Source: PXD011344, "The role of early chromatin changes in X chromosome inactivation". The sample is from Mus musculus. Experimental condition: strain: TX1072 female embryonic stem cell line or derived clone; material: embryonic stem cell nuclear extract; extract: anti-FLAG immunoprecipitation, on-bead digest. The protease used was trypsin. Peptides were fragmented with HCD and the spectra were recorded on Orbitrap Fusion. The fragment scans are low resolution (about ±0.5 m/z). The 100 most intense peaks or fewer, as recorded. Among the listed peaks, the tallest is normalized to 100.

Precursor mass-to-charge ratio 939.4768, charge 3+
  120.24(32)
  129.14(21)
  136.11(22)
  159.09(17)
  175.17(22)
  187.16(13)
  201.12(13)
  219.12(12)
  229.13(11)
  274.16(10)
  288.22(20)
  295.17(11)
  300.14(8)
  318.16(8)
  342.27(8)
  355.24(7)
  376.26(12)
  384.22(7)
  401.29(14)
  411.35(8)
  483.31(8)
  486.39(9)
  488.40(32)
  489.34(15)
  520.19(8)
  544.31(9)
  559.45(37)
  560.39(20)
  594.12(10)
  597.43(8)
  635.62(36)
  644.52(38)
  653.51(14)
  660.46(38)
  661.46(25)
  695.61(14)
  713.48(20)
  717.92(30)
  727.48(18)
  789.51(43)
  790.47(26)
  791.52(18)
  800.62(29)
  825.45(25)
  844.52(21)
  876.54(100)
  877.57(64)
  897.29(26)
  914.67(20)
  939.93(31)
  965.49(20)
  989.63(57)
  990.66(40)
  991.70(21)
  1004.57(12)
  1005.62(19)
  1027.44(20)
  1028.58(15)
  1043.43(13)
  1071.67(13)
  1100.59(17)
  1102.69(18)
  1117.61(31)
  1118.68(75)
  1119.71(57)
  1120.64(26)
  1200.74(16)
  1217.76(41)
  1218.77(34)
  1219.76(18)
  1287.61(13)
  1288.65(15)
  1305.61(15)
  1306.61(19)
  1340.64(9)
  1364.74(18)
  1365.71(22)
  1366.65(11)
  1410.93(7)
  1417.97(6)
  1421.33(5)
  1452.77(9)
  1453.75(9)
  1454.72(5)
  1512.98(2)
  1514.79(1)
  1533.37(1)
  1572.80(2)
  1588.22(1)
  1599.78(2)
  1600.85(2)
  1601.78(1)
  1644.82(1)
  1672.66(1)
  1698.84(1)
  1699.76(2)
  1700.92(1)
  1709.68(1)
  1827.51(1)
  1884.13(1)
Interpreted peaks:
m/z 175.17: y1 +R
m/z 288.22: y2 +L
m/z 401.29: y3 +I
m/z 488.40: y4 +S
m/z 559.45: y5 +A
m/z 660.46: y6 +T
m/z 789.51: y7 +E
m/z 876.54: y8 +S
m/z 989.63: y9 +L
m/z 1118.68: y10 +E
m/z 1217.76: y11 +V
m/z 1364.74: y12 +F
m/z 713.48: b7
m/z 844.52: b8 +M
m/z 1117.61: b11 +SGE
m/z 1305.61: b13 +ST
m/z 653.51: b13++
m/z 1452.77: b14 +F
m/z 1599.78: b15 +F
m/z 800.62: b15++
m/z 1698.84: b16 +V
m/z 914.67: b17++ +E
m/z 384.22: y3-NH3
m/z 1200.74: y11-NH3
m/z 644.52: b13-H2O++
m/z 717.92: b14-H2O++
m/z 1005.62: b19-H2O++
m/z 120.24: imm(F)
m/z 790.47: y7 13C
m/z 877.57: y8 13C
m/z 990.66: y9 13C
m/z 1119.71: y10 13C
m/z 1218.77: y11 13C
m/z 1453.75: b14 13C
m/z 1600.85: b15 13C
Top hit: LGASDRIMSGESTFFVELSETASILR (confident, 99%)
PTMs: none
Molecular formula: C122H198N32O42S
Monoisotopic mass: 2815.4062 Da
Bond coverage: 16 of 25
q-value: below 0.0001
Protein match: DNA mismatch repair protein Msh6 (Msh6, P54276)
Precursor neutral mass: 2815.409 Da